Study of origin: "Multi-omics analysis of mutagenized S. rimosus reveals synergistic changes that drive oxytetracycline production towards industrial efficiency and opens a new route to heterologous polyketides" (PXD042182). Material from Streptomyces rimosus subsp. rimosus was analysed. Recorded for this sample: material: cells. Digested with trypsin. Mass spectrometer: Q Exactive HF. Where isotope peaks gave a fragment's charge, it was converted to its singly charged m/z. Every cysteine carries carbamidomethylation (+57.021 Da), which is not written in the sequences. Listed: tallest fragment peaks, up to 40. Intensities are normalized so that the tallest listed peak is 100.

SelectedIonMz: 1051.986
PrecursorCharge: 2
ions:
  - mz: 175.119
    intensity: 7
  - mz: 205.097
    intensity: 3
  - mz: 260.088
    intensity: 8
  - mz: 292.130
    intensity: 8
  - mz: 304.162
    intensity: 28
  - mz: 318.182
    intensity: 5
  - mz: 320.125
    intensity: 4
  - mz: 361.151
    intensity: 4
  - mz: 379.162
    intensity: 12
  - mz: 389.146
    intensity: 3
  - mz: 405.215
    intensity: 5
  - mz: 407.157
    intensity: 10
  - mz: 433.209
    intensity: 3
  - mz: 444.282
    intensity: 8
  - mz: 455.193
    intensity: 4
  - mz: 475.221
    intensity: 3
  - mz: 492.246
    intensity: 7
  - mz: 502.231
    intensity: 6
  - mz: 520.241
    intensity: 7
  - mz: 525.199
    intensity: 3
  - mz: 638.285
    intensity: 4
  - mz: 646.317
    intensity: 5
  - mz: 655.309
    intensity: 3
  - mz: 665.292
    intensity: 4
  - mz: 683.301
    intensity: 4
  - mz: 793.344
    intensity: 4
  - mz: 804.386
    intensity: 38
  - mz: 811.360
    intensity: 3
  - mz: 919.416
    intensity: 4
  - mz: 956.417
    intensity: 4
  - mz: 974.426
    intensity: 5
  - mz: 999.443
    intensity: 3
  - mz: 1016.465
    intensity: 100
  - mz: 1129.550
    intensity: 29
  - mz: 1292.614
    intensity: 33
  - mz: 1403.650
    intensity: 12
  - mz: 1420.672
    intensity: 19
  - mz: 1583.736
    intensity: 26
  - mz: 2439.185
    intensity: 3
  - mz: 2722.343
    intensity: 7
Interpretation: SDGFLYQYLPDGTGGLDER (99%)
PTMs: none
Elemental formula: C93H135N23O33
Calculated mass: 2101.9593 Da
Bonds covered: 12 of 18
From protein: FG-GAP repeat protein (SRIMR7_08830, A0ABY3YWD1)
Observed mass: 2101.957 Da
Marked peaks: 175.119 [y1]; 304.162 [y2]; 646.317 [y6]; 804.386 [y8]; 919.416 [y9]; 1016.465 [y10]; 1129.550 [y11]; 1292.614 [y12]; 1420.672 [y13]; 1583.736 [y14]; 260.088 [b3]; 407.157 [b4]; 520.241 [b5]; 683.301 [b6]; 811.360 [b7]; 974.426 [b8]; 999.443 [y10-NH3]; 1403.650 [y13-NH3]; 389.146 [b4-H2O]; 502.231 [b5-H2O]; 665.292 [b6-H2O]; 956.417 [b8-H2O]; 379.162 [a4]; 492.246 [a5]; 655.309 [a6]; 205.097 [internal GF]; 292.130 [internal YQ]; 318.182 [internal GFL]; 320.125 [internal DGF]; 405.215 [internal LYQ]; 433.209 [internal DGFL]; 455.193 [internal YQY]